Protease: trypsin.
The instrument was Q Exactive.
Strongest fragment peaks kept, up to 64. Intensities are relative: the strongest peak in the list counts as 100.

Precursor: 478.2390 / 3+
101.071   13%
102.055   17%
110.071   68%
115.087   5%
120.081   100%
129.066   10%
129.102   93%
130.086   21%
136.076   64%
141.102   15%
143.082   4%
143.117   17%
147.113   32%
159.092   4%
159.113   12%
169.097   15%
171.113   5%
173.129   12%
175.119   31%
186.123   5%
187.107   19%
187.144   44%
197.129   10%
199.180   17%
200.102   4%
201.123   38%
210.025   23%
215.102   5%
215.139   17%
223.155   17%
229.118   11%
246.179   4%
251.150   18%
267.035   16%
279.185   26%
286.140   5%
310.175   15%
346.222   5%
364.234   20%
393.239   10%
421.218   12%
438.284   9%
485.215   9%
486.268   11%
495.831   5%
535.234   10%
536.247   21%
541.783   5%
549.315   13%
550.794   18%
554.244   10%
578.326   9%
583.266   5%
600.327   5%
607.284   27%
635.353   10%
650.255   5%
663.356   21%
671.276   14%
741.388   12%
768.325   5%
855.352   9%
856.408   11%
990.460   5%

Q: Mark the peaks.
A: 101.071 (Q immonium) | 110.071 (H immonium) | 136.076 (Y immonium) | 175.119 (y1) | 223.155 (a2) | 251.150 (b2) | 286.140 (internal VAD) | 346.222 (b3-H2O) | 364.234 (b3) | 421.218 (y3-CH4SO) | 485.215 (y3) | 535.234 (y9²⁺) | 536.247 (y4-CH4SO) | 549.315 (b5) | 583.266 (y10-NH3²⁺) | 607.284 (y5-CH4SO) | 663.356 (b6) | 671.276 (y5)

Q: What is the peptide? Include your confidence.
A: HILGQNVADYM(+15.99)R (very high, 98%)

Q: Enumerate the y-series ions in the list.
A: y1, y3, y5 and y9.

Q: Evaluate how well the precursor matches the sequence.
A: Calc. m/z 478.2382, error +1.6 ppm.